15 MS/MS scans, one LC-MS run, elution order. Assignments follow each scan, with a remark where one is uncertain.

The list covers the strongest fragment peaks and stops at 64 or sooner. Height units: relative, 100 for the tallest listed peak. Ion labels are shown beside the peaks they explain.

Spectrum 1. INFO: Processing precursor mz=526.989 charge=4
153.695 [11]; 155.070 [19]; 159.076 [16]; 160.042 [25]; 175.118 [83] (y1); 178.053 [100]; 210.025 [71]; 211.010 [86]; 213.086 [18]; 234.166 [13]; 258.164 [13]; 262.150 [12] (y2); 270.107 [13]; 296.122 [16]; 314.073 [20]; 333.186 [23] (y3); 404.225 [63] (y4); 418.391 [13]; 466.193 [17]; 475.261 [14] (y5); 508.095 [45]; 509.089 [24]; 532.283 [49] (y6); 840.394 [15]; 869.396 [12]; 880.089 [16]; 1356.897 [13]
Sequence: GKC[Carbamidomethyl]EHLQDYPDTEGAAASR (90%)
Share of listed intensity explained: 30% | Organism: Xenopus laevis | Observed mass: 2103.927 Da

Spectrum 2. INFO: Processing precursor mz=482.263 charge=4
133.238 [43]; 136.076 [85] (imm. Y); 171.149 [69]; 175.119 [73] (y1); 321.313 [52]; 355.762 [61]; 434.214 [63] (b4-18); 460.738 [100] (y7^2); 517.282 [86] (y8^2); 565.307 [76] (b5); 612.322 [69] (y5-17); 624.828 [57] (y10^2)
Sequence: VNHTILSQLYQSPNRR (90%)
Share of listed intensity explained: 73% | Observed mass: 1925.023 Da

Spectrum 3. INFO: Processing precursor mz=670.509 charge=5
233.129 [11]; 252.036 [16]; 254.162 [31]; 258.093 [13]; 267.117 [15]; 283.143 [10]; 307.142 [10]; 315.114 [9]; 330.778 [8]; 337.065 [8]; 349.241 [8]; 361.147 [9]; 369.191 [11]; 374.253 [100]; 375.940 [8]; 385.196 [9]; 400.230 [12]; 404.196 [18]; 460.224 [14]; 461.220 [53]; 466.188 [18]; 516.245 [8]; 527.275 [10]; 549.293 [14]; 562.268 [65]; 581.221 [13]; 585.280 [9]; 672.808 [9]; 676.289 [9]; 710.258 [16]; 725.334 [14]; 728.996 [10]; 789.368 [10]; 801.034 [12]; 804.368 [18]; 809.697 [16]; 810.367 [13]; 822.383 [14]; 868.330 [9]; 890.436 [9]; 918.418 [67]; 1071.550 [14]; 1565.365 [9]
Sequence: no peptide assigned
Observed mass: 3347.509 Da

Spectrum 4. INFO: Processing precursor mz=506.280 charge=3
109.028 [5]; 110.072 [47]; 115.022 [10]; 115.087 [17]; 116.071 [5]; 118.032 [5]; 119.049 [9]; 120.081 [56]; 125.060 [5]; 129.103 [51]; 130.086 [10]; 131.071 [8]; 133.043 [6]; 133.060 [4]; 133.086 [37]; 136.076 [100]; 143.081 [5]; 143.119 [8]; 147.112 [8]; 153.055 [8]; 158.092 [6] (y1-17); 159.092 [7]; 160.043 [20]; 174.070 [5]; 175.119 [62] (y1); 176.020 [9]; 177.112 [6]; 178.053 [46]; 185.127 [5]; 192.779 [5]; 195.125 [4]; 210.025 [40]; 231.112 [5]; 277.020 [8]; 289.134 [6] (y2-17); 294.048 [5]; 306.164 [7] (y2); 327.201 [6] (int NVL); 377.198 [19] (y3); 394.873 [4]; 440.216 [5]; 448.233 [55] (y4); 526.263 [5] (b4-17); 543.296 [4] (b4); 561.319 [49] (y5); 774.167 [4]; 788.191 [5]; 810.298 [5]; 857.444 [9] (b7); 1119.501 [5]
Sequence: KREELSNVLAAMR (99%)
Share of listed intensity explained: 28% | Organism: Xenopus laevis | Observed mass: 1515.818 Da

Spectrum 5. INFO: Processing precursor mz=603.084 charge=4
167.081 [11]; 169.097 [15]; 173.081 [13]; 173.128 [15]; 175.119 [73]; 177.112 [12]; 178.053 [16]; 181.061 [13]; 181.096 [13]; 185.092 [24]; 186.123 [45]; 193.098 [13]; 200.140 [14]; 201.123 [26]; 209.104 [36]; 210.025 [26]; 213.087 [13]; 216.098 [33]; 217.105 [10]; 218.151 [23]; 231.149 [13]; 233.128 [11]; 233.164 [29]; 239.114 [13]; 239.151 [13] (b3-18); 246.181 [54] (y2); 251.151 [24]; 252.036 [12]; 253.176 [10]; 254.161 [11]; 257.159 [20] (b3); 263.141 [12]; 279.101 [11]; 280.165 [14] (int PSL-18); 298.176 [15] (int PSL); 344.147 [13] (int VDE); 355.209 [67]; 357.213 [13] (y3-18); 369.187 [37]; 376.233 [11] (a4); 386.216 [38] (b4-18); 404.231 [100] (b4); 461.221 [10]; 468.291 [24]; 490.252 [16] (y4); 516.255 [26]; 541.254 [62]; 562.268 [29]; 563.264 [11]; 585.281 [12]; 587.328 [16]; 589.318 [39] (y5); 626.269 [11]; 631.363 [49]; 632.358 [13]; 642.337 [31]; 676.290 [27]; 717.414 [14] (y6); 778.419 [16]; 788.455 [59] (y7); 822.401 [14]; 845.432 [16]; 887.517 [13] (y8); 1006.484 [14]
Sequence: AGKFPSLLTHNENLVAKVDEVK (90%)
Share of listed intensity explained: 29% | Observed mass: 2408.307 Da

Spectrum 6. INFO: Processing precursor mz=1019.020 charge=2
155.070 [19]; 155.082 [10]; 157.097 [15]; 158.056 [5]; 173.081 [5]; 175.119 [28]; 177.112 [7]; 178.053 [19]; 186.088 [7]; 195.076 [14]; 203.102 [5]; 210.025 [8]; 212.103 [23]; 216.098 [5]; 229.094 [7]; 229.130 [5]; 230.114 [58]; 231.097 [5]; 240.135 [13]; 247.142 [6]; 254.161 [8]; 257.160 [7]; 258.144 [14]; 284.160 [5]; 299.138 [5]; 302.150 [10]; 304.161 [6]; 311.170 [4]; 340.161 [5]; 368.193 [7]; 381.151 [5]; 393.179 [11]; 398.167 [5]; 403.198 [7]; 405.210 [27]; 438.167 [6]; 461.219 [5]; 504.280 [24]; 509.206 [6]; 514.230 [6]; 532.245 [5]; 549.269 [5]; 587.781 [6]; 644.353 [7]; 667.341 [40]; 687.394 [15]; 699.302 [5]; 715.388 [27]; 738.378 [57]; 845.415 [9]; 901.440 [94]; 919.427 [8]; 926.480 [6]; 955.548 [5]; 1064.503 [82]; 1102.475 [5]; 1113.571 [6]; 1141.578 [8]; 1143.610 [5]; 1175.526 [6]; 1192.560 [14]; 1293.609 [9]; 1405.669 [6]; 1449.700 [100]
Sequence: no reliable match
Observed mass: 2036.025 Da

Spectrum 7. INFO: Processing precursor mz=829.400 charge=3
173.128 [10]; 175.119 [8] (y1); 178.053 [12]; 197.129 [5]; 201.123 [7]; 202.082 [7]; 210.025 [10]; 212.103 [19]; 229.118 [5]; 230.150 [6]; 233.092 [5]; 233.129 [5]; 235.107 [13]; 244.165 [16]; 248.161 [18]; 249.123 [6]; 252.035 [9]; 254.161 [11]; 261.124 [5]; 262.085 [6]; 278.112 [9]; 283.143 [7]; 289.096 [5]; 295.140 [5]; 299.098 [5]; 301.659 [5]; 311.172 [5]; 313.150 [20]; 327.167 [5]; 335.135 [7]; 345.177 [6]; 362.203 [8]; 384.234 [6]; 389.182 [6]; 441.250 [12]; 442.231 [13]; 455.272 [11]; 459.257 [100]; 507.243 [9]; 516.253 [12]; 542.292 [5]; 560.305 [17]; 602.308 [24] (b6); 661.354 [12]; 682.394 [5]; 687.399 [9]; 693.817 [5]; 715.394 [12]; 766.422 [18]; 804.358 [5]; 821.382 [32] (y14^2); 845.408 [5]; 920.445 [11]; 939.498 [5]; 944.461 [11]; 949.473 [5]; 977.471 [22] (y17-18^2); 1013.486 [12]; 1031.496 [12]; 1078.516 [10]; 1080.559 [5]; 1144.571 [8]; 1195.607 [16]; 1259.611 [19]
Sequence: LLSSNSRSSSSLFDETVEM[Oxidation]PQR (20%); or SSRNEITGMSFRTVTC[Carbamidomethyl]AGPTADK (10%); or other (70%)
Different peptides fit this precursor.
Observed mass: 2485.178 Da

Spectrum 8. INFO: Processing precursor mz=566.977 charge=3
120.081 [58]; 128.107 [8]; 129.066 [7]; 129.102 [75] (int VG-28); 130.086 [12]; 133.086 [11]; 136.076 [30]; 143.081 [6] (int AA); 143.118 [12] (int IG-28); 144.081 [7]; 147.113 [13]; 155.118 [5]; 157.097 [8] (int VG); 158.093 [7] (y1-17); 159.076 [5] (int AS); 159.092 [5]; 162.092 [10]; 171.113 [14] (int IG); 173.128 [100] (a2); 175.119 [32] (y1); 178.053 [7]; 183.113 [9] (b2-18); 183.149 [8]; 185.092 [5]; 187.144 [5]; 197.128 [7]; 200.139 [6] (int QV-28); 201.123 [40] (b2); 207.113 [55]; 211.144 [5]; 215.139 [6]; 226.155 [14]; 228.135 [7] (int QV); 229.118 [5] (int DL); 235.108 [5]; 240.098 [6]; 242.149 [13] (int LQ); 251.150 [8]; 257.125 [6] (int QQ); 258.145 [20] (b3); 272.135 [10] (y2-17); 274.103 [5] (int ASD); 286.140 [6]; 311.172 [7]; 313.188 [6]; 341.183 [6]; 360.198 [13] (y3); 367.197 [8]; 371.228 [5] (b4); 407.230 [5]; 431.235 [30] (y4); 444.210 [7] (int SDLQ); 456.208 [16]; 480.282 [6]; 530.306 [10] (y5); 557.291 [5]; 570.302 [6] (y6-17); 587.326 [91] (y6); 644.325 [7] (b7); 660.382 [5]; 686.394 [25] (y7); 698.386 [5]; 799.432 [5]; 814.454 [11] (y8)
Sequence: SIGLASDLQQVGVAANR (99%)
Share of listed intensity explained: 61% | Observed mass: 1697.909 Da

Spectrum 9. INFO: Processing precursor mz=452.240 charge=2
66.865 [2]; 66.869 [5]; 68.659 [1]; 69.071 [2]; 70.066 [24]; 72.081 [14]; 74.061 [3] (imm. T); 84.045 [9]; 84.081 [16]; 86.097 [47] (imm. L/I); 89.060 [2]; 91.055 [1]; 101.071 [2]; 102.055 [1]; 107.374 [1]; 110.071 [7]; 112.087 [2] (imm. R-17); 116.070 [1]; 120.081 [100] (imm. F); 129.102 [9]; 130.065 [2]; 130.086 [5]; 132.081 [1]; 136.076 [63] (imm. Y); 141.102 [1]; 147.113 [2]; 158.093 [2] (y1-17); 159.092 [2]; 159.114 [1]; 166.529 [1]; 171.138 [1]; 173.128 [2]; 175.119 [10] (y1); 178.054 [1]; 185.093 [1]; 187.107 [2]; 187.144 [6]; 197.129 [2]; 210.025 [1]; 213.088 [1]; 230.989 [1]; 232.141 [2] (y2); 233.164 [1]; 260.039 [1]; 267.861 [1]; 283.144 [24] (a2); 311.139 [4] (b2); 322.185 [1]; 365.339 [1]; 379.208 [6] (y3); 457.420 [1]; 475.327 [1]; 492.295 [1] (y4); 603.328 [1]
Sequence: FYTLFGR (50%); or other (50%)
Observed mass: 902.465 Da

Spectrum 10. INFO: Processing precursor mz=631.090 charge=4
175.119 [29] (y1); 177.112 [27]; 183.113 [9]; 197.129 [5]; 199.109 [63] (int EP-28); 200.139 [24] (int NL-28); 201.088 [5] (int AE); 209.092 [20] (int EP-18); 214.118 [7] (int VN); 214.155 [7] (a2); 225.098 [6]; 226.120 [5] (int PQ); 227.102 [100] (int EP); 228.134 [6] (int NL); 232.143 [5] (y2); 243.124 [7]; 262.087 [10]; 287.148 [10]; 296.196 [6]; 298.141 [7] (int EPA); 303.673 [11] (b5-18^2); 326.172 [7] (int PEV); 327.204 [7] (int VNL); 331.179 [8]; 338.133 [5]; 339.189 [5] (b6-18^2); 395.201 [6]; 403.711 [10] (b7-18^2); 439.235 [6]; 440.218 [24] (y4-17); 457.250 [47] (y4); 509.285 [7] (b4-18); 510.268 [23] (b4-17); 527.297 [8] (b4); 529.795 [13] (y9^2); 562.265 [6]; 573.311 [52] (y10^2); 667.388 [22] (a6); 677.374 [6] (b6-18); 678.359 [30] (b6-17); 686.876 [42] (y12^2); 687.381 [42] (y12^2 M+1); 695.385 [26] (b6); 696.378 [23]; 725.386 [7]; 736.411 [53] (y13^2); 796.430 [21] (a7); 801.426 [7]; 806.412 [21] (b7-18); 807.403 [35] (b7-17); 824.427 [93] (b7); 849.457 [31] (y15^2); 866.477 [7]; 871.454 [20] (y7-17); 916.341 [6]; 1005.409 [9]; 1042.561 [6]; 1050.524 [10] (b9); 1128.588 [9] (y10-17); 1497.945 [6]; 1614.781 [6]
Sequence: QLREPAEPEVNLSGLFQRPQGR (90%)
Share of listed intensity explained: 83% | Observed mass: 2520.331 Da

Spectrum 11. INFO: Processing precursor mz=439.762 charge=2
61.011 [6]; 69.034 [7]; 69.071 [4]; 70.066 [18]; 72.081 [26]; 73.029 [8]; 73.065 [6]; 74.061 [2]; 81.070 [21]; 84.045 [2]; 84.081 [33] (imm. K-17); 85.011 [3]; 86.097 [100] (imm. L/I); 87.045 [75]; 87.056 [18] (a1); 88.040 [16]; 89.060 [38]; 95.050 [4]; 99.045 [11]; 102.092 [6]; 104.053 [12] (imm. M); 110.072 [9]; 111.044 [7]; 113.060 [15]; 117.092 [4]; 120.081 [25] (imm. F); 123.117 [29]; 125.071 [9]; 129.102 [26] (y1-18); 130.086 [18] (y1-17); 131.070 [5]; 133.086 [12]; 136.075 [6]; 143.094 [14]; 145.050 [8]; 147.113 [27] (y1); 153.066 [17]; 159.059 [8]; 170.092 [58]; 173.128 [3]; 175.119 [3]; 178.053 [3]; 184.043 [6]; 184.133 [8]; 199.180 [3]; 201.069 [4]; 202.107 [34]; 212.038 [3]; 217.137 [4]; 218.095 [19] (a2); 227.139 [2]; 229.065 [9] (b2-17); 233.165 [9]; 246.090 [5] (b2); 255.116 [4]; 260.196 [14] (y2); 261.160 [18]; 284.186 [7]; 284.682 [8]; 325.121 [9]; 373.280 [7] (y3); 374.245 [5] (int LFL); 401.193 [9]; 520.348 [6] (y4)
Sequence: NMLFLLK (70%); or other (30%)
Observed mass: 877.509 Da

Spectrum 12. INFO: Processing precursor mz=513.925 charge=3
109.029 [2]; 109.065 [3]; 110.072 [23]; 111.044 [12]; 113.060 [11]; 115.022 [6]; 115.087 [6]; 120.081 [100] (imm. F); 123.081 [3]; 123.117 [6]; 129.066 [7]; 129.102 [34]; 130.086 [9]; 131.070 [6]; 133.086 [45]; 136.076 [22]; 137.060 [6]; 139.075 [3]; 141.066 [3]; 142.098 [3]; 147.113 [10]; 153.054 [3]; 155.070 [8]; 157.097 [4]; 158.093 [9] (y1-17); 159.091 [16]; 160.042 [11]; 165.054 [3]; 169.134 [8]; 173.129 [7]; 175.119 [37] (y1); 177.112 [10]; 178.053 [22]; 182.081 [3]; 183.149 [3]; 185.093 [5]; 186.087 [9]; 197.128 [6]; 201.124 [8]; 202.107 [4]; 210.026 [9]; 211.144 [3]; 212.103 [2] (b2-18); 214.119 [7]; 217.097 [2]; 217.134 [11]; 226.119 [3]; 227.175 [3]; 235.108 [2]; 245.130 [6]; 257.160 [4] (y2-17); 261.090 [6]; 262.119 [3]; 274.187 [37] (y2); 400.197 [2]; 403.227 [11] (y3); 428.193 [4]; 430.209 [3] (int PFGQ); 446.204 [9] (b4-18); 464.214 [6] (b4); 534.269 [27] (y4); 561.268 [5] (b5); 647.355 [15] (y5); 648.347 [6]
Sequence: QTFSPFGQIMEVR (99%)
Share of listed intensity explained: 39% | Observed mass: 1538.753 Da

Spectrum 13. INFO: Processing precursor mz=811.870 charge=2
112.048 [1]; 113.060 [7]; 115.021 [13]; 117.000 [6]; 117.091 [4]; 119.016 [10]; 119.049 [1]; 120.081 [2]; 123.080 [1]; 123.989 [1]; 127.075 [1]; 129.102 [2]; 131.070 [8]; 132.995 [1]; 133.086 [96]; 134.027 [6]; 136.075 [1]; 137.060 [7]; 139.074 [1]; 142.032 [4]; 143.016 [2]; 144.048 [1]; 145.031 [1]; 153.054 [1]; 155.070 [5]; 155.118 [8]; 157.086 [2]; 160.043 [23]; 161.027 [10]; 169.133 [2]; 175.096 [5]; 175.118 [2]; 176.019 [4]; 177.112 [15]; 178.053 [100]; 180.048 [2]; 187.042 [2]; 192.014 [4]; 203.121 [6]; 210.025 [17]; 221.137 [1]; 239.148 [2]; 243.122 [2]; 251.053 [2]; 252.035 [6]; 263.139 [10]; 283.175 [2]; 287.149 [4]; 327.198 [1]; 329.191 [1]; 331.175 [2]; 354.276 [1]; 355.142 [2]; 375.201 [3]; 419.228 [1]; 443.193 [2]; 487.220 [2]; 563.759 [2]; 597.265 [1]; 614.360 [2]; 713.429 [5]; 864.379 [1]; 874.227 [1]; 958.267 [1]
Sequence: none found
Observed mass: 1621.725 Da

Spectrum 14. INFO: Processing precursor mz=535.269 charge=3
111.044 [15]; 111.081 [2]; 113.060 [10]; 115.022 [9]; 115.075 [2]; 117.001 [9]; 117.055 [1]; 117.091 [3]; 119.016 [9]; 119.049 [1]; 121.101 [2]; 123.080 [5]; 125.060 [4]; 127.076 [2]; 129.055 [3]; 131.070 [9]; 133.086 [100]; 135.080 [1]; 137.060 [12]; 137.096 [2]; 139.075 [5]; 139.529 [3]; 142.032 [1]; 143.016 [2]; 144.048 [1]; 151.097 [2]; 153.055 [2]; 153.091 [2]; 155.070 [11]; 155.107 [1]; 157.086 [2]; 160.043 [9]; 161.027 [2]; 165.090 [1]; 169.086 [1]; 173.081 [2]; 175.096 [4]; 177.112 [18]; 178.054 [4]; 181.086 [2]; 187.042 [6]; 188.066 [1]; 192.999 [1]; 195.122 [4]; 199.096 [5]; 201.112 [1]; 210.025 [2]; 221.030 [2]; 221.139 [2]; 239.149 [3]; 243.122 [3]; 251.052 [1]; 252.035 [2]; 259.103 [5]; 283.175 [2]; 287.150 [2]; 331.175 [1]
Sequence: unknown
Observed mass: 1602.785 Da

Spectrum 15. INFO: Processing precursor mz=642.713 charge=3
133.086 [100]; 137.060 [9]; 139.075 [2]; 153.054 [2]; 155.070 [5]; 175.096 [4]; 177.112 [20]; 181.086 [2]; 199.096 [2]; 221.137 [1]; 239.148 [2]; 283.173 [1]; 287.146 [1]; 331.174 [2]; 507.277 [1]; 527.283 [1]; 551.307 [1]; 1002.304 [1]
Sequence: none found
Observed mass: 1925.117 Da

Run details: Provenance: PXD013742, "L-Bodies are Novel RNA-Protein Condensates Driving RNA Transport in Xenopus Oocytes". The sample was prepared from Xenopus laevis. Experimental condition: material: oocyte lysate, cross-linked, size-exclusion void-volume fractions; time: stage II oocyte. Digested with trypsin. The instrument used was Q Exactive.